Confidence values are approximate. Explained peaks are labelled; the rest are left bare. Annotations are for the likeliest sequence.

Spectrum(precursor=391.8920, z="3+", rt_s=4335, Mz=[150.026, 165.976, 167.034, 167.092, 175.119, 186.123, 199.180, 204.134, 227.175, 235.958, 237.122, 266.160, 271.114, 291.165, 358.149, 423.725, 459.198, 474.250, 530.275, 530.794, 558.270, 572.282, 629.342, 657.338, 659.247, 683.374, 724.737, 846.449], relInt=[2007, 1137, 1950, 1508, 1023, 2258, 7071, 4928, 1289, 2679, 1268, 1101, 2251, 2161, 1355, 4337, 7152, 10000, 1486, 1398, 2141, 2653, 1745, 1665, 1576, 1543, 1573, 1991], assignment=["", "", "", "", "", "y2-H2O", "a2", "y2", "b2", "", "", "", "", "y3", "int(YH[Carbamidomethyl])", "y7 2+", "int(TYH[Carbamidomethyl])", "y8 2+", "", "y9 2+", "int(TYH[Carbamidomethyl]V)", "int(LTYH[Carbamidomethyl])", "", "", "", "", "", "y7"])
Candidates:
1) ILTYH[Carbamidomethyl]VVSGK (70%)
Precursor neutral mass: 1172.654 Da

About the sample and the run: Sample conditions: organism: Trichodesmium; material: colonies of mixed morphology; setting: open ocean surface, subtropical Atlantic; extract: SDS protein extract, tryptic digest. The digest was prepared with trypsin. The mass spectrometer was Q Exactive HF.